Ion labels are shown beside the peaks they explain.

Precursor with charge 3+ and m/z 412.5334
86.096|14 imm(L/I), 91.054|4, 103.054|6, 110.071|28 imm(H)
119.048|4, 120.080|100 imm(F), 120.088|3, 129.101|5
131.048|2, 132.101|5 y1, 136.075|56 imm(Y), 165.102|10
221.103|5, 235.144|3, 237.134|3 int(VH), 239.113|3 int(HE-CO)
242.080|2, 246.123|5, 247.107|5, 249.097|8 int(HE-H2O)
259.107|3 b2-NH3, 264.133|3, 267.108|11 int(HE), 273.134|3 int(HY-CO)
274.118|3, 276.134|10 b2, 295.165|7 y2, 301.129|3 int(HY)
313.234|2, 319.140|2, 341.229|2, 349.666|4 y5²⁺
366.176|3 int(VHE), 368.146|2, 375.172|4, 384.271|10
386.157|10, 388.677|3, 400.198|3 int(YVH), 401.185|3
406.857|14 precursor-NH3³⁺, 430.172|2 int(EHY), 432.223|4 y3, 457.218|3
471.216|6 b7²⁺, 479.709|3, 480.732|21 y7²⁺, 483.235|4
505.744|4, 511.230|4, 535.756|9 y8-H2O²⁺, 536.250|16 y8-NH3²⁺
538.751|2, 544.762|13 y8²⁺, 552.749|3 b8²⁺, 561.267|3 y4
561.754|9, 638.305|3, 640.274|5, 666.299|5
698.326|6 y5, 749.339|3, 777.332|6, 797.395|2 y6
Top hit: FQYVHEHYL
Assignment confidence: 99%
Alternatives: none
Molecular formula: C60H78N14O15; Precursor mass error: +1.0 ppm; Bond coverage: 8 of 8; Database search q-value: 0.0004; Protein's organism: Homo sapiens

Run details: The sample was obtained from Homo sapiens. Conditions of this sample: run type: fraction series; strain: SK-N-MC expressing HLA-A*02:01; material: cells; health: Ewing sarcoma; treatment: interferon gamma; dose: 100 IU/mL; time: 24 h; extract: HLA class I peptides (bb7.2 immunoprecipitation); fraction: 10. Data were acquired on peptides that had not been treated with a protease. Spectra were recorded on Orbitrap Fusion using HCD fragmentation.